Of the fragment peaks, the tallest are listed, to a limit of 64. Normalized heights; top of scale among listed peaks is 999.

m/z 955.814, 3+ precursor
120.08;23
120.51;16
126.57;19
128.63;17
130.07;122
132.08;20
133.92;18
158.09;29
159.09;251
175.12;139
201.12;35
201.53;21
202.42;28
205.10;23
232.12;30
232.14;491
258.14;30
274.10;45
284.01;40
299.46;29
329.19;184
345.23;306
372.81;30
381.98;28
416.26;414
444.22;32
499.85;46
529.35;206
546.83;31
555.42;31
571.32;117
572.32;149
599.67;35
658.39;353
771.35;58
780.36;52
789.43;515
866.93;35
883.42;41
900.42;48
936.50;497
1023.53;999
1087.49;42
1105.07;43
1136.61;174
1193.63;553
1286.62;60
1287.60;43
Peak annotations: y1 +R (175.12), y2 +G (232.14), y3 +L (345.23), y4 +A (416.26), y5 +L (529.35), y6 +E (658.39), y7 +M (789.43), y8 +F (936.50), y9 +S (1023.53), y10 +I (1136.61), y11 +G (1193.63), b2 +IS (201.12), b3 +G (258.14), b12 (1286.62), b14++ +WS (780.36), y1-NH3 (158.09), b14-H2O++ (771.35), internal SGE (274.10), imm F (120.08), imm W (159.09)
Sequence: ISGEQYGIHSDVWSLGISFMELALGR (0.99)
Modified residues: none
Theoretical neutral mass: 2864.4167 Da
Matched intensity: 80%
Protein: Dual specificity mitogen-activated protein kinase kinase 5 (MAP2K5, Q13163)
Neutral mass: 2864.420 Da
Residues the ladder does not order: I1-S2, E4-V12, W13-S14

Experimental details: The sample material stems from Homo sapiens. The protein sample was treated with trypsin for digestion. The method of fragmentation was HCD.